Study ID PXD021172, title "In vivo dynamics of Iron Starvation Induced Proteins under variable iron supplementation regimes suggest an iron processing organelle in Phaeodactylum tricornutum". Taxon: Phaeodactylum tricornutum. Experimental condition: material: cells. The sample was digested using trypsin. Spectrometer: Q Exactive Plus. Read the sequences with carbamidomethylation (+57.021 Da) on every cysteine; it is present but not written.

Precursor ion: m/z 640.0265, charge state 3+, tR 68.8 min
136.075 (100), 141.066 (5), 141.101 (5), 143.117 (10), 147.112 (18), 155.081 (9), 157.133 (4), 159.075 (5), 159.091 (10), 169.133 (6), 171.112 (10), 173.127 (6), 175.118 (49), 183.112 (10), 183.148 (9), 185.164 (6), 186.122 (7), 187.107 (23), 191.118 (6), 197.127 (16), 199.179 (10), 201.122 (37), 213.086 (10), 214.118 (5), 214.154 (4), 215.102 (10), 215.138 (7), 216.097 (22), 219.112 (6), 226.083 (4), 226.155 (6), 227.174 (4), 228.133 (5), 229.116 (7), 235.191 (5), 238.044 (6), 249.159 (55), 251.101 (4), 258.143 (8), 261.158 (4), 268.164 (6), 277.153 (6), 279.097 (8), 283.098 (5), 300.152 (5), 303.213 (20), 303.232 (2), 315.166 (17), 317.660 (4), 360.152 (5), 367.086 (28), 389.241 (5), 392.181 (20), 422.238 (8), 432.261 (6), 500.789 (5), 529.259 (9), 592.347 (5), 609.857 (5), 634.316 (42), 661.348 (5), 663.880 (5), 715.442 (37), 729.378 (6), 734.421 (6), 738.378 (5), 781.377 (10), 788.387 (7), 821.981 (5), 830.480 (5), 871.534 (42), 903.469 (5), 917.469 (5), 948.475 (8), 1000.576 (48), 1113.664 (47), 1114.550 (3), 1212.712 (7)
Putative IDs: {"IYDVTNVLEGVGLIEKR": "99%"}
PTMs: none; Chemical formula: C86H144N22O27; Calculated mass: 1917.0571 Da; Precursor error: +0.3 ppm; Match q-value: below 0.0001; Source protein: E2F/DP family winged-helix DNA-binding domain-containing protein (E2F1, B7FQI3); Taxon: Phaeodactylum tricornutum; Neutral mass: 1917.058 Da
Peak annotations: y1 175.118, y2 303.213, y6 715.442, y8 871.534, y9 1000.576, y9^2 500.789, y10 1113.664, y11 1212.712, y12^2 663.880, b2 277.153, b3 392.181, b7-NH3 788.387, a2 249.159, internal GL-CO 143.117, internal GL 171.112, internal VT-CO 173.127, internal VT-H2O 183.112, internal NV-CO 186.122, internal DV-CO 187.107, internal LI-CO 199.179, internal VT 201.122, internal NV 214.118, internal DV 215.102, internal TN 216.097, internal LI 227.174, internal YD-CO 251.101, internal EK 258.143, internal YD 279.097, internal LEG 300.152, internal VTN 315.166, immonium Y 136.075